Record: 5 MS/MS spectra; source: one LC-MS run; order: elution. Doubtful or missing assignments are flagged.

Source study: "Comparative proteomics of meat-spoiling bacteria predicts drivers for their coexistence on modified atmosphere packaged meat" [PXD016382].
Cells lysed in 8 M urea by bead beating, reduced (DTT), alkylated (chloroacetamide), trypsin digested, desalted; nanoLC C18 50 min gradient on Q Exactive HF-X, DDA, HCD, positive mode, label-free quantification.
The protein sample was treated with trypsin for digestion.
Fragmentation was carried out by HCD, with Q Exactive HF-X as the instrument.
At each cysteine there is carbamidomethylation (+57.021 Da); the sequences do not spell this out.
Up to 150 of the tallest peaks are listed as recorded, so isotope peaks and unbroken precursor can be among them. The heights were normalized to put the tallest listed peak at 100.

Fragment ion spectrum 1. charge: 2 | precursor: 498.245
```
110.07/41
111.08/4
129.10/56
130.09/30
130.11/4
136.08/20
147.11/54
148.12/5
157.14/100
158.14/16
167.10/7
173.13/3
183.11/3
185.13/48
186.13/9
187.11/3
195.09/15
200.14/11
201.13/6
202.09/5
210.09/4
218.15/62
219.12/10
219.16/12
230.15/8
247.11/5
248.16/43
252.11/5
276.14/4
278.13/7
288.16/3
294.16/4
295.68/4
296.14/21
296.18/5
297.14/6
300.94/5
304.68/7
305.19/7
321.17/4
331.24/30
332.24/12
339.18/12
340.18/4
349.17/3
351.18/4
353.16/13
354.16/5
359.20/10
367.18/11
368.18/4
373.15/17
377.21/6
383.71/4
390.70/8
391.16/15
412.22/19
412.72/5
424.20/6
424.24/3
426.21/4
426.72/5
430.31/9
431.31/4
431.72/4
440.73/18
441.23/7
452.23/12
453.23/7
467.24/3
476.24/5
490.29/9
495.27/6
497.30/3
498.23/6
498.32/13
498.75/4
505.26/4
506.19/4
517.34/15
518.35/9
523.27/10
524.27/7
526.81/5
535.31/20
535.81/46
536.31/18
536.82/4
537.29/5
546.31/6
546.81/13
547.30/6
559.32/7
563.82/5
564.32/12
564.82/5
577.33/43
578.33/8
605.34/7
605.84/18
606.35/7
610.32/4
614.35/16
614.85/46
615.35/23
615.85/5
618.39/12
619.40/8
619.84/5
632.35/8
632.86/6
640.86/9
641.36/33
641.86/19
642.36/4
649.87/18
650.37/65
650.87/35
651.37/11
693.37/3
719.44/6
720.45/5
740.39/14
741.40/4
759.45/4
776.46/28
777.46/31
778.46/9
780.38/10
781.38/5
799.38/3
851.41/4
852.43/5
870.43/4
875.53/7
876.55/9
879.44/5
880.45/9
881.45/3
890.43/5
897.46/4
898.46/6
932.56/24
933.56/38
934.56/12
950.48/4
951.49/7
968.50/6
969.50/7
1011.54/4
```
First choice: DGT[-18.0106]YSLETK
Confidence: 0.60
Not ruled out: D[-18.0106]GTYSLETK (0.30)
Neutral mass: 994.475 Da
Peak assignments for the first candidate:
- y1-18, 129.10
- y1-17, 130.09
- y1-18 M+1, 130.11
- Imm-Y, 136.08
- y1, 147.11
- y1 M+1, 148.12
- y2-18, 230.15
- y2, 248.16
- y3-18, 359.20
- y3, 377.21
- y7^2, 412.22
- y7^2 M+1, 412.72
- y8-18^2, 431.72
- y8^2, 440.73
- y8^2 M+1, 441.23
- y4, 490.29
- b5, 506.19
- y5-18, 559.32
- y5, 577.33
- y5 M+1, 578.33
- y6, 740.39
- y6 M+1, 741.40
- y8, 880.45
- y8 M+1, 881.45

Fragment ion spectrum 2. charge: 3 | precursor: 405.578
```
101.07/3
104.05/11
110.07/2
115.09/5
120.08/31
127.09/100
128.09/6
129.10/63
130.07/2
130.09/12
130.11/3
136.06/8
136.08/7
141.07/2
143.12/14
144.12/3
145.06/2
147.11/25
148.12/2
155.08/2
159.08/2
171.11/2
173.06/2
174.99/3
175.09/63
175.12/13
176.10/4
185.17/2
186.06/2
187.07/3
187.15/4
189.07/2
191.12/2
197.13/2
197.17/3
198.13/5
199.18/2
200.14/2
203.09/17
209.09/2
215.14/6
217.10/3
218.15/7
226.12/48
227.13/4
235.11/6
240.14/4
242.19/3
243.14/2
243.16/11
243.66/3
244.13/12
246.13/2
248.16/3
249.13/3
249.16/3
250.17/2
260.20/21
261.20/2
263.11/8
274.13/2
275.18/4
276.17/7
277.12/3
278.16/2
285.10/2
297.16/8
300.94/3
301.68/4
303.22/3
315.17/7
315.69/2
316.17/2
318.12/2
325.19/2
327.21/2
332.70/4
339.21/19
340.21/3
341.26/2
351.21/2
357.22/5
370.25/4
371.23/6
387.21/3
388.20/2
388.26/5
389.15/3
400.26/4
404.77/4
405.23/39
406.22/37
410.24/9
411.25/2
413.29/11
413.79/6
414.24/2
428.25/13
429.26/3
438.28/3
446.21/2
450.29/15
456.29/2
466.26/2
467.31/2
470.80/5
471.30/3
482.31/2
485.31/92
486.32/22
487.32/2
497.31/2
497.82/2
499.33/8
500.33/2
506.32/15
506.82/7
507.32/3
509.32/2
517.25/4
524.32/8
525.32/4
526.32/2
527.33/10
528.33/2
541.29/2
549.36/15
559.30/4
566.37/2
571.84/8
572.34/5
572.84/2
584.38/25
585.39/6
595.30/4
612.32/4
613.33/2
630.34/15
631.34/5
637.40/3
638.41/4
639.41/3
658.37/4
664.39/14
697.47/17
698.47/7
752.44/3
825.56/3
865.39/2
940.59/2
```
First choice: AMADKLVPQIK via the M+1 peak
Confidence: 0.99
PTMs: none | Protein's organism: Carnobacterium divergens | Neutral mass: 1213.712 Da (M+1 peak)
Peak assignments:
- Imm-Q, 101.07
- Imm-M, 104.05
- y1-18, 129.10
- y1-17, 130.09
- y1-18 M+1, 130.11
- y1, 147.11
- y1 M+1, 148.12
- a2, 175.09
- a2 M+1, 176.10
- b2, 203.09
- y2-18, 242.19
- y4^2, 243.16
- y4^2 M+1, 243.66
- a3, 246.13
- y2, 260.20
- y2 M+1, 261.20
- b3, 274.13
- ADK internal, 315.17
- ADK internal M+1, 316.17
- MAD internal, 318.12
- VPQ internal, 325.19
- PQI internal, 339.21
- PQI internal M+1, 340.21
- KLV internal, 341.26
- DKL internal, 357.22
- y3-18, 370.25
- y3-17, 371.23
- y3, 388.26
- b4, 389.15
- y7^2, 413.29
- y7^2 M+1, 413.79
- ADKL internal, 428.25
- ADKL internal M+1, 429.26
- LVPQ internal, 438.28
- MADK internal, 446.21
- DKLV internal, 456.29
- y8^2, 470.80
- y8^2 M+1, 471.30
- y4, 485.31
- y4 M+1, 486.32
- y4 M+2, 487.32
- y9-18^2, 497.31
- y9-18^2 M+1, 497.82
- y9^2, 506.32
- y9^2 M+1, 506.82
- y9^2 M+2, 507.32
- b5, 517.25
- y10^2, 571.84
- y10^2 M+1, 572.34
- y10^2 M+2, 572.84
- y5, 584.38
- y5 M+1, 585.39
- b6-18, 612.32
- b6-18 M+1, 613.33
- b6, 630.34
- b6 M+1, 631.34
- y6, 697.47
- y6 M+1, 698.47
- y7, 825.56
- y8, 940.59

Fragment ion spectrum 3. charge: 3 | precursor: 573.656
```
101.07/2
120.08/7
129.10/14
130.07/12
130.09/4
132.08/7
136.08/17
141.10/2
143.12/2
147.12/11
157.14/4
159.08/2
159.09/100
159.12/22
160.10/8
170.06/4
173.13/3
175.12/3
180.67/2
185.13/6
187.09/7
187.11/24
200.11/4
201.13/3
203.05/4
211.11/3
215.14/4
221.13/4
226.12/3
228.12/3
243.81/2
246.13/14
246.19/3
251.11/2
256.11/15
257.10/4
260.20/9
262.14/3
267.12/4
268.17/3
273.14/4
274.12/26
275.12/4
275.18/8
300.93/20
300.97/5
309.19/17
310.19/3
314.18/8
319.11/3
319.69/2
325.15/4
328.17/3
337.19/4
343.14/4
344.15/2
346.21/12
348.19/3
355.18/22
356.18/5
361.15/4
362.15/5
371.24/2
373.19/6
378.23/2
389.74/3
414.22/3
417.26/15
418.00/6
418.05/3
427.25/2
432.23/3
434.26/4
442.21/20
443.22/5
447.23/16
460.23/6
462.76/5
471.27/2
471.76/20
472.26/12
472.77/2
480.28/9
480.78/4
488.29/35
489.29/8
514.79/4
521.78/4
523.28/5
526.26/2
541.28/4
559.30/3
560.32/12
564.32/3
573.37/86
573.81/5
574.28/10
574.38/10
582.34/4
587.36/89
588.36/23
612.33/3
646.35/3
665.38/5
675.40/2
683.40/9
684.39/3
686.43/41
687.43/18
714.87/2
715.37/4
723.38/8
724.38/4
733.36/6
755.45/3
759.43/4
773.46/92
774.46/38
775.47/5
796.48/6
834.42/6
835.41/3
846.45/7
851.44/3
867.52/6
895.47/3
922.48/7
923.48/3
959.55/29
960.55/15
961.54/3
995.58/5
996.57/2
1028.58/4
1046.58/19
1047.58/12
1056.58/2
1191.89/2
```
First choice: SLRPQTLAQYIGQDK via the M+1 peak
Confidence: 0.90
PTMs: none | Protein's organism: Carnobacterium divergens | Neutral mass: 1717.946 Da (M+1 peak)
Peak assignments:
- Imm-Q, 101.07
- y1-18, 129.10
- y1-17, 130.09
- Imm-Y, 136.08
- y1, 147.12
- a2, 173.13
- y3-17^2, 187.09
- b2, 201.13
- y2, 262.14
- b7-18^2, 389.74
- b8^2, 434.26
- y4, 447.23
- y5, 560.32
- b5, 582.34
- b6, 683.40
- y6, 723.38
- y6 M+1, 724.38
- b7, 796.48
- y7, 851.44
- b8, 867.52
- y8, 922.48
- y8 M+1, 923.48
- b9, 995.58

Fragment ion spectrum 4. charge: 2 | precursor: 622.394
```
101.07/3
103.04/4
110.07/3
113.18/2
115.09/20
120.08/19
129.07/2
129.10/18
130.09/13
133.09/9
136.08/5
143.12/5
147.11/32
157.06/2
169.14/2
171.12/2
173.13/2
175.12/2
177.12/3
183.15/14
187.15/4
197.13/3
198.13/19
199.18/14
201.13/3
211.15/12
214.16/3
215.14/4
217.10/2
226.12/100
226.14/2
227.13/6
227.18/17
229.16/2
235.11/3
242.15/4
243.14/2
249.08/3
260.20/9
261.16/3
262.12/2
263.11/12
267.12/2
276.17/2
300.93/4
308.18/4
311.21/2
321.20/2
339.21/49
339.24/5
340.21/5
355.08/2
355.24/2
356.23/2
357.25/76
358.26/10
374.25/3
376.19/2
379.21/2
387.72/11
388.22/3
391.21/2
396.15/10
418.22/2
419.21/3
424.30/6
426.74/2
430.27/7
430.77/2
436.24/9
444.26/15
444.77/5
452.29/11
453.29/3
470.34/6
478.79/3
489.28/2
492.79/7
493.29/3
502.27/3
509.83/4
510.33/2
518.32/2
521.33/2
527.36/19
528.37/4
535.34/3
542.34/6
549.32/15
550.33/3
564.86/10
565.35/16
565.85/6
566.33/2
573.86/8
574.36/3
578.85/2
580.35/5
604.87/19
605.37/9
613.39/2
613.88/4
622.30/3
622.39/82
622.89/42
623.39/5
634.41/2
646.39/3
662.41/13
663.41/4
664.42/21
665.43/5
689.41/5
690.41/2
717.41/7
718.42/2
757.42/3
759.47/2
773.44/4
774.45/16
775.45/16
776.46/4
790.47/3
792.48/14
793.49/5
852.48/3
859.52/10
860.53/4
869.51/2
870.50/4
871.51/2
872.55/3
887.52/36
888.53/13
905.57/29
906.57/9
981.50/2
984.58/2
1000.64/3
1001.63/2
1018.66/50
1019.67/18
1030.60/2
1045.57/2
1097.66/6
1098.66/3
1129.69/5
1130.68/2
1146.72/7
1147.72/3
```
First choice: PQLIQHGLPLK
Confidence: 0.90
PTMs: none | Protein's organism: Carnobacterium divergens | Neutral mass: 1242.773 Da | Peptide ends: one end was not made by the enzyme
Peak assignments:
- Imm-Q, 101.07
- Imm-H, 110.07
- y1-18, 129.10
- y1-17, 130.09
- GL-28 internal, 143.12
- y1, 147.11
- GL internal, 171.12
- LP-28 internal, 183.15
- a2, 198.13
- LI-28 internal, 199.18
- LP internal, 211.15
- QL-28 internal, 214.16
- b2, 226.12
- b2 M+1, 227.13
- LI internal, 227.18
- QL internal, 242.15
- y2, 260.20
- HGL internal, 308.18
- a3, 311.21
- b3-18, 321.20
- b3, 339.21
- y3-18, 339.24
- b3 M+1, 340.21
- QLI internal, 355.24
- y3, 357.25
- y3 M+1, 358.26
- b7-17^2, 379.21
- b7^2, 387.72
- b7^2 M+1, 388.22
- a4, 424.30
- b8^2, 444.26
- b8^2 M+1, 444.77
- b4, 452.29
- b4 M+1, 453.29
- y4, 470.34
- b9^2, 492.79
- b9^2 M+1, 493.29
- y9^2, 509.83
- y9^2 M+1, 510.33
- y5, 527.36
- y5 M+1, 528.37
- y10-17^2, 565.35
- y10-17^2 M+1, 565.85
- y10^2, 573.86
- y10^2 M+1, 574.36
- b5, 580.35
- p^2, 622.39
- p^2 M+1, 622.89
- p^2 M+2, 623.39
- y6, 664.42
- y6 M+1, 665.43
- a6, 689.41
- b6, 717.41
- b6 M+1, 718.42
- y7, 792.48
- y7 M+1, 793.49
- a8, 859.52
- a8 M+1, 860.53
- b8-18, 869.51
- b8-17, 870.50
- b8-17 M+1, 871.51
- b8, 887.52
- b8 M+1, 888.53
- y8, 905.57
- y8 M+1, 906.57
- b9, 984.58
- y9, 1018.66
- b10, 1097.66
- b10 M+1, 1098.66
- y10-17, 1129.69
- y10-17 M+1, 1130.68
- y10, 1146.72
- y10 M+1, 1147.72

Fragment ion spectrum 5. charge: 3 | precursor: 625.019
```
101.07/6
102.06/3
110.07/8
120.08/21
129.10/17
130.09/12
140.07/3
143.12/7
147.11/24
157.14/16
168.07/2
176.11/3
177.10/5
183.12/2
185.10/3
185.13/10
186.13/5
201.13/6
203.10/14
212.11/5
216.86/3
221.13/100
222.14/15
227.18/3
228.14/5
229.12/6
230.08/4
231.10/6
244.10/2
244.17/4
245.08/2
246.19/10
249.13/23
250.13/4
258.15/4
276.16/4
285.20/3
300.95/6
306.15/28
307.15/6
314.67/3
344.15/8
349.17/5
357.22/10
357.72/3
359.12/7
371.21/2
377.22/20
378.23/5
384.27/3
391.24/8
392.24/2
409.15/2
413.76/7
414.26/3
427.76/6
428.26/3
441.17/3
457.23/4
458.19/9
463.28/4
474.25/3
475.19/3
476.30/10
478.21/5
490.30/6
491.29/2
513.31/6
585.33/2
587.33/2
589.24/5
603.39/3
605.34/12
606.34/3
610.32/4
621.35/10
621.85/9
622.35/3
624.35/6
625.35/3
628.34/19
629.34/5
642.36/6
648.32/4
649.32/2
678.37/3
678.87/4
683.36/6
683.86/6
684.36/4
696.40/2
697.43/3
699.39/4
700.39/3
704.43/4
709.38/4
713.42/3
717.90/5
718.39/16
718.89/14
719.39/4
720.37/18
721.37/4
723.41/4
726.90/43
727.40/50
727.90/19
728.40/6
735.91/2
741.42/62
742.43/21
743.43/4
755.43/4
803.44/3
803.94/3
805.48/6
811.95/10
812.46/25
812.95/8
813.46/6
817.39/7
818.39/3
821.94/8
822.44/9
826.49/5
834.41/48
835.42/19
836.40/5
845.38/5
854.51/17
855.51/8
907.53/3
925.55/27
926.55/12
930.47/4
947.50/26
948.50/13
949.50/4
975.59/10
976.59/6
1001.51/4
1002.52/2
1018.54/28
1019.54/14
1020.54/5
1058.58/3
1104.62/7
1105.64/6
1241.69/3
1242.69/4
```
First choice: VGKVEDILALNDEVMVK via the M+1 peak
Confidence: 0.99
PTMs: none | Protein's organism: Carnobacterium divergens | Neutral mass: 1872.035 Da (M+1 peak)
Peak assignments:
- Imm-E, 102.06
- a2, 129.10
- y1-17, 130.09
- y1, 147.11
- y2, 246.19
- b3, 285.20
- b6^2, 314.67
- VED internal, 344.15
- KVE internal, 357.22
- NDE internal, 359.12
- b7^2, 371.21
- y3, 377.22
- y3 M+1, 378.23
- b4, 384.27
- b8^2, 427.76
- b8^2 M+1, 428.26
- VEDI internal, 457.23
- NDEV internal, 458.19
- b9^2, 463.28
- y8^2, 474.25
- DEVM internal, 475.19
- y4, 476.30
- b5, 513.31
- y5-18, 587.33
- y5, 605.34
- y5 M+1, 606.34
- b6-18, 610.32
- b6, 628.34
- y6, 720.37
- y6 M+1, 721.37
- b7-18, 723.41
- b7, 741.42
- b7 M+1, 742.43
- b7 M+2, 743.43
- y7-17, 817.39
- y7-17 M+1, 818.39
- y7, 834.41
- y7 M+1, 835.42
- b8, 854.51
- b8 M+1, 855.51
- b9-18, 907.53
- b9, 925.55
- b9 M+1, 926.55
- y8-17, 930.47
- y8, 947.50
- y8 M+1, 948.50
- y8 M+2, 949.50
- y9-17, 1001.51
- y9-17 M+1, 1002.52
- y9, 1018.54
- y9 M+1, 1019.54
- y9 M+2, 1020.54